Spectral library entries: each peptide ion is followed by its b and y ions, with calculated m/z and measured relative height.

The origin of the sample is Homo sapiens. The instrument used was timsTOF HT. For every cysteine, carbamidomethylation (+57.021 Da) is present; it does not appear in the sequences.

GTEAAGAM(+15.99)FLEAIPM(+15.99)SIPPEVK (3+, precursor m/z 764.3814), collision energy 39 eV
246.18 5 y2
288.12 5 b3
359.16 13 b4
375.22 7 y3
430.19 5 b5
458.74 8 y8(2+)
472.28 8 y4
487.21 6 b6
507.27 27 y9(2+)
558.25 8 b7
563.81 7 y10(2+)
569.33 17 y5
682.41 17 y6
705.29 6 b8
769.45 15 y7
852.36 19 b9
867.45 8 y15(2+)
916.48 7 y8
931.48 6 y17(2+)
965.44 9 b10
1013.53 100 y9
1094.48 10 b11
1126.62 8 y10
1165.52 7 b12
1197.65 3 y11
1278.60 5 b13
1326.70 4 y12
1439.78 5 y13

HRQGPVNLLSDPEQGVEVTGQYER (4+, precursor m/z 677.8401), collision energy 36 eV
294.17 16 b2
304.16 16 y2
395.21 34 b7(2+)
426.71 27 y7(2+)
451.75 38 b8(2+)
467.22 13 y3
479.25 19 b4
508.29 56 b9(2+)
551.81 16 b10(2+)
595.28 33 y4
609.32 100 b11(2+)
633.31 14 y11(2+)
652.30 54 y5
657.85 28 b12(2+)
675.37 22 b6
722.37 15 b13(2+)
753.35 90 y6
786.40 19 b14(2+)
789.41 13 b7
814.91 17 b15(2+)
852.42 28 y7
864.44 28 b16(2+)
902.50 13 b8
928.97 26 b17(2+)
978.50 17 b18(2+)
981.46 54 y8
1015.58 12 b9
1080.53 11 y9
1102.61 10 b10
1121.56 14 b21(2+)
1137.55 9 y10
1217.64 6 b11
1394.65 10 y12

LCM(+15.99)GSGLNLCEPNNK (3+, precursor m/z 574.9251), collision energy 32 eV
261.16 81 y2
274.12 24 b2
375.20 54 y3
421.16 42 b3
472.25 100 y4
478.18 25 b4
565.21 25 b5
601.29 14 y5
622.23 45 b6
735.32 25 b7
761.32 25 y6
849.36 24 b8
874.41 29 y7
962.44 30 b9
988.45 15 y8

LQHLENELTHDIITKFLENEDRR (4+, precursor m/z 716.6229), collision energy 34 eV
331.22 33 y2
345.17 41 y5(2+)
379.21 93 b3
466.23 28 y7(2+)
492.29 30 b4
539.78 48 b9(2+)
608.31 32 b10(2+)
621.34 17 b5
654.34 76 y10(2+)
665.82 100 b11(2+)
710.88 61 y11(2+)
735.38 27 b6
767.42 37 y12(2+)
778.91 49 b13(2+)
818.38 60 y6
824.94 27 y13(2+)
829.43 78 b14(2+)
864.42 42 b7
893.47 67 y14(2+)
893.48 58 b15(2+)
943.99 39 y15(2+)
1078.55 28 b9
1186.60 55 y19(2+)

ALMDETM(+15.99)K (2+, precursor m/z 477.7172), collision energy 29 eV
395.20 52 y3
524.24 68 y4
639.27 89 y5
770.31 100 y6
883.39 100 y7

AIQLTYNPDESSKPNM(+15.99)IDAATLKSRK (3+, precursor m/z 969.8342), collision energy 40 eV
313.19 41 b3
437.78 84 y8(2+)
527.32 74 b5
1052.54 85 y19(2+)
1109.56 62 y20(2+)
1191.09 76 y21(2+)
1241.62 100 y22(2+)
1362.19 88 y24(2+)
1460.79 50 y13

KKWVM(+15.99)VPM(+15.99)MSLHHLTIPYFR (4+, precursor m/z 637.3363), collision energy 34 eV
485.25 52 y3
582.30 73 y4
592.32 44 y9(2+)
689.38 66 b5
695.39 73 y5
788.45 79 b6
796.44 100 y6
879.94 72 y14(2+)
909.52 41 y7
1046.58 82 y8
1183.64 61 y9

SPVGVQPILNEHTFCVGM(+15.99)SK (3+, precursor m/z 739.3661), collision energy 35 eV
284.16 38 b3
341.18 95 b4
381.18 38 y3
438.20 23 y4
440.25 100 b5
537.27 49 y5
541.74 56 y9(2+)
568.31 91 b6
606.26 44 y10(2+)
636.34 42 b12(2+)
663.28 75 y11(2+)
686.86 27 b13(2+)
697.30 22 y6
719.83 53 y12(2+)
760.40 26 b14(2+)
776.37 44 y13(2+)
778.45 23 b8
824.89 71 y14(2+)
840.41 84 b15(2+)
844.37 70 y7
888.92 43 y15(2+)
889.95 61 b16(2+)
891.53 42 b9
918.46 39 b17(2+)
938.46 55 y16(2+)
945.42 39 y8
966.97 99 y17(2+)
1005.57 24 b10
1016.50 37 y18(2+)
1082.48 50 y9
1211.52 25 y10
1325.56 23 y11
1372.72 20 b13
1438.65 34 y12

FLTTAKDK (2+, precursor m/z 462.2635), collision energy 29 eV
261.16 100 b2
362.21 76 b3
390.23 34 y3
461.27 57 y4
562.32 38 y5
663.37 54 y6

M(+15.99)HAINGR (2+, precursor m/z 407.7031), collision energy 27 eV
285.10 12 b2
346.18 13 y3
459.27 17 y4
469.22 18 b4
530.30 100 y5
667.36 16 y6

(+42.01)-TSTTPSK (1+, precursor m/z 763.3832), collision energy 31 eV
231.10 21 b2
234.14 21 y2
331.20 100 y3
332.15 32 b3
432.25 28 y4
433.19 17 b4
530.25 21 b5
533.29 25 y5
617.28 22 b6